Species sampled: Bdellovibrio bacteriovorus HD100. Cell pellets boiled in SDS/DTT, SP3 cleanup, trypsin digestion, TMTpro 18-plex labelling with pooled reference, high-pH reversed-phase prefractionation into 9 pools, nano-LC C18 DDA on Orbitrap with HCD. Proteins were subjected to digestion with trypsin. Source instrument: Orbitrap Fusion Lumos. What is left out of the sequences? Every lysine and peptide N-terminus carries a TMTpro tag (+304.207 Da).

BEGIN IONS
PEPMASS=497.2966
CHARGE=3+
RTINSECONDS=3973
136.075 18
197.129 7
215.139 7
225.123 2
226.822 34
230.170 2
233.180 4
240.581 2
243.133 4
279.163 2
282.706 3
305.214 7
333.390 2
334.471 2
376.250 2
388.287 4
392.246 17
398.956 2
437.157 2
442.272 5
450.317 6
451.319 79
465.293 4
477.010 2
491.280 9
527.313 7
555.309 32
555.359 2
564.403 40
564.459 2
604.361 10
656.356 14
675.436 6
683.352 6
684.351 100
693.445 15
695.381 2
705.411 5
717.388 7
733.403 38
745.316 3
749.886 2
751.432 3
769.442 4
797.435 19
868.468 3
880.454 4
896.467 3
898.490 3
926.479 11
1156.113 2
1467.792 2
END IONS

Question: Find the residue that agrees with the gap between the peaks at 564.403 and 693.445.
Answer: The step is 129.042; glutamate (E) has residue mass 129.043 and matches it.

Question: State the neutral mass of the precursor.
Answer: Evaluating 3 × (m/z − 1.00728) gives 1488.868 Da.

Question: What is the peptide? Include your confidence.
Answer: SYEIELK
Estimated probability: 99%
Other candidates: nothing close

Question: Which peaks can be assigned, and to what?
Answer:
mz,ion
684.351,b3
451.319,y1
564.403,y2
555.309,b2
797.435,b4
136.075,imm Y
392.246,b1
693.445,y3
656.356,a3
926.479,b5
305.214,whole tag
215.139,internal-EI-CO
527.313,a2
675.436,y3-H2O
769.442,a4
243.133,internal-EI
282.706,y2++
225.123,internal-EI-H2O

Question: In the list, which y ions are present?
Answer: y1, y2 and y3.